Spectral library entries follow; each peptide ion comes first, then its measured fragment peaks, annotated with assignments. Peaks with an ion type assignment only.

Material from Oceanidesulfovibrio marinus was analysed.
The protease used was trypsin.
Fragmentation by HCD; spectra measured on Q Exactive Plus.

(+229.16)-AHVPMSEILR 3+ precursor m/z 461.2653
110.072 6 Imm-H
112.087 2 Imm-R-NH3
158.093 2 y1-NH3
175.119 24 y1
219.636 13 b2++
230.170 92 tag ion
269.171 2 b3++
271.177 4 y2-NH3
273.212 3 a1
288.202 15 y2
301.207 28 b1
317.698 4 b4++
330.165 2 internal SEI
401.288 7 y3
410.270 15 a2
414.225 4 y7-H2O++
423.231 17 y7++
438.265 100 b2
445.172 3 internal PMSE
509.340 10 a3
530.330 5 y4
537.334 32 b3
617.360 47 y5
730.389 2 y6-H2O
748.400 29 y6
845.454 26 y7
P(correct): 0.99

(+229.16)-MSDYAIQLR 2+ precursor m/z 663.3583
101.071 3 Imm-Q
136.076 100 Imm-Y
158.092 4 y1-NH3
175.119 18 y1
230.170 38 tag ion
271.176 4 y2-NH3
288.202 5 y2
333.215 4 a1
361.210 6 b1
399.234 3 y3-NH3
654.351 3 precursor-H2O++
726.331 3 b4
763.445 15 y6
797.370 12 b5
910.451 6 b6
965.504 5 y8
1038.514 4 b7
P(correct): 0.99

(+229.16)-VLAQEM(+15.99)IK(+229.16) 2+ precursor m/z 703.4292
230.170 15 tag ion
301.243 5 a1
329.238 10 b1
376.275 10 y1
442.322 6 b2
489.359 2 y2
513.360 4 b3
572.399 2 y3-CH4SO
636.396 1 y3
641.419 2 b4
671.429 100 precursor-CH4SO++
701.440 2 y4-CH4SO
770.460 3 b5
829.497 1 y5-CH4SO
900.533 2 y6-CH4SO
964.533 1 y6
1013.618 3 y7-CH4SO
1077.620 2 y7
P(correct): 0.99